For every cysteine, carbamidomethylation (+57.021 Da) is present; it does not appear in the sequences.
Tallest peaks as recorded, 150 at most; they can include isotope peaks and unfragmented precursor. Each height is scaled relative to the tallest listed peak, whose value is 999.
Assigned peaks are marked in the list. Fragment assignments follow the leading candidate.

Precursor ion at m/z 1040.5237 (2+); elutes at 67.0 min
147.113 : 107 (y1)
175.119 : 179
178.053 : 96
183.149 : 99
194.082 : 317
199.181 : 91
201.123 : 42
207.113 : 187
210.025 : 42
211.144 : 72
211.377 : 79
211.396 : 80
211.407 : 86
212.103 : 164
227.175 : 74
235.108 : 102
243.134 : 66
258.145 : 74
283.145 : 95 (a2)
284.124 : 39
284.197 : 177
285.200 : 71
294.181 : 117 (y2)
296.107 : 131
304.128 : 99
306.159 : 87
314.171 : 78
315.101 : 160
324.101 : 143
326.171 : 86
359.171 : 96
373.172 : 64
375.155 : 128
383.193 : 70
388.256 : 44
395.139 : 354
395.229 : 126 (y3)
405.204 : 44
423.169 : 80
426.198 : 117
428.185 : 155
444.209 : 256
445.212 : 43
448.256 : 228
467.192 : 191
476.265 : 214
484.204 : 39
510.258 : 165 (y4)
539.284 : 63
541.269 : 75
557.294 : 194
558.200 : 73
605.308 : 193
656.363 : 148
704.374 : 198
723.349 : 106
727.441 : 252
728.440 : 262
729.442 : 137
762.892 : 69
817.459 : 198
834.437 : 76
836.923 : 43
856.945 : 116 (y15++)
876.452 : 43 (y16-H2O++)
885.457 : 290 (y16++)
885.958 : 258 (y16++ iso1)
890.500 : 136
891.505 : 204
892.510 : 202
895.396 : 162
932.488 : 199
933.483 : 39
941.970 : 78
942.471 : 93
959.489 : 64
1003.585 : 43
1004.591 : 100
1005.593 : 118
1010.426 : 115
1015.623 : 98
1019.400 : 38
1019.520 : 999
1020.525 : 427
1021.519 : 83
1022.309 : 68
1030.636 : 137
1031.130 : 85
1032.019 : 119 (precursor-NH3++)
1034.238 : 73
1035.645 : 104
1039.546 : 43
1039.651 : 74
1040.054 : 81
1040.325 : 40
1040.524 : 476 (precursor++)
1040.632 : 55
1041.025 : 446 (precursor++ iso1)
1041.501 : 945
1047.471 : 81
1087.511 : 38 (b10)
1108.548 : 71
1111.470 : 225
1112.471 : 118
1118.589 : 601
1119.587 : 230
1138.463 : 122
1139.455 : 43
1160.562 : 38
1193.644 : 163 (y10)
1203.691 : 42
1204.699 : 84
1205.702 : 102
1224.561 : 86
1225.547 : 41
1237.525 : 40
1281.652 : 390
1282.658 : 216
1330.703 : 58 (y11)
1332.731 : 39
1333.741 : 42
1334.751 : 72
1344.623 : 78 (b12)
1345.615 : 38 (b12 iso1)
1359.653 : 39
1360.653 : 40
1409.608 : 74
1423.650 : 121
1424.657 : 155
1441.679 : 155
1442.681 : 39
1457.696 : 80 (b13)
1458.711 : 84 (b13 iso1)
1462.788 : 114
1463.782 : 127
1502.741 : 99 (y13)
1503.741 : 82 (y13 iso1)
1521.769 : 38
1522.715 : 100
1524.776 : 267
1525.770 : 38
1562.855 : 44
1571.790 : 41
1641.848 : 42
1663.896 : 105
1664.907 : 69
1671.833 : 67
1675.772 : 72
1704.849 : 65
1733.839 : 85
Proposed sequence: YFGPIDGHSLQELIDTFK (90%)
Modifications: none
Calculated mass: 2079.0313 Da
Explained intensity: 16%
Bonds covered: 12 of 17
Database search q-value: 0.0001
From protein: 1-deoxy-D-xylulose-5-phosphate synthase (dxs, P73067)
Taxon: Synechocystis sp.
Residues whose order the peaks leave open: Y1-F2, P4-I5, D6-G7, S9-L10, Q11-E12
Probably co-isolated: TIDPPAIAIPSLAQPDPTGFGDIPTTMSVAK, 3+, precursor 1041.21. Ions: 834.437 (y8) | 892.510 (b9) | 1521.769 (y15) | 1733.839 (y17)

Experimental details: Sample origin: Synechocystis sp. PCC 6803 substr. GT-I. Recorded for this sample: strain: PCC 6803 substrain GT-I; material: cells; medium: BG-11; setting: turbidostat photobioreactor, artificial day-night light regime, 7% CO2. Cleavage enzyme: trypsin. Precursors were fragmented using HCD; instrument: Q Exactive HF.